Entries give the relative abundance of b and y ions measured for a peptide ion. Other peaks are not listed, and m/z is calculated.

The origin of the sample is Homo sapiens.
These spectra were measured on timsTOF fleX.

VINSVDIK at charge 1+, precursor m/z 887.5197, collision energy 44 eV
327.203 59 b3
375.224 73 y3
414.235 59 b4
474.292 39 y4
513.303 54 b5
561.324 44 y5
628.330 100 b6
675.367 49 y6
741.414 10 b7
788.451 26 y7

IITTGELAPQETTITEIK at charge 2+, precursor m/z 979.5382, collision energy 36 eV
389.239 30 y3
490.287 36 y4
615.335 45 b6
728.419 34 b7
799.456 41 b8
896.509 45 b9
1153.610 25 b11
1159.620 100 y10
1230.658 8 y11

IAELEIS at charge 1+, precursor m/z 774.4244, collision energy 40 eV
314.171 100 b3
348.177 18 y3
427.255 80 b4
556.298 70 b5
590.303 39 y5
669.382 84 b6

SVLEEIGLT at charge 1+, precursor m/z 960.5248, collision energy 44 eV
403.255 44 y4
429.234 44 b4
532.298 43 y5
558.277 98 b5
661.340 55 y6
671.361 71 b6
728.383 78 b7
774.424 39 y7
841.467 100 b8

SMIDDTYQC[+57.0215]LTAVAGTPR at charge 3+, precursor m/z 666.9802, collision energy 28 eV
272.172 47 y2
332.164 74 b3
430.241 61 y4
501.278 100 y5
562.218 47 b5
587.306 81 y11 2+
600.346 86 y6
663.265 57 b6
668.838 88 y12 2+
671.383 62 y7
719.361 39 y13 2+
772.431 47 y8
826.329 27 b7
885.515 8 y9
890.930 55 y16 2+
954.387 32 b8
1045.546 38 y10
1114.418 28 b9
1173.604 42 y11
1227.502 43 b10

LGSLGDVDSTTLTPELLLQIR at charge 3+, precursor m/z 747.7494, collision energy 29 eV
416.262 28 y3
491.308 100 y8 2+
529.346 29 y4
541.832 22 y9 2+
543.277 39 b6
642.430 22 y5
648.898 33 y11 2+
755.514 21 y6
757.373 21 b8
844.405 46 b9
884.556 4 y7
981.609 31 y8
1046.500 25 b11
1159.584 30 b12
1260.632 10 b13

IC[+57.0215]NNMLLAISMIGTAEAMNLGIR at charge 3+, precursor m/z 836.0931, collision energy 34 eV
345.224 7 y3
502.208 100 b4
566.793 68 y11 2+
572.352 65 y5
633.248 41 b5
688.855 46 y13 2+
703.392 18 y6
732.371 74 y14 2+
746.332 33 b6
774.429 52 y7
859.416 23 b7
903.472 46 y8
930.454 15 b8
974.509 45 y9
1043.538 39 b9
1075.556 27 y10
1132.578 37 y11
1245.662 16 y12
1261.610 49 b11

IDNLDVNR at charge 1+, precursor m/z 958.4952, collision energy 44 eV
343.161 36 b3
388.230 61 y3
503.257 58 y4
616.341 43 y5
845.411 100 y7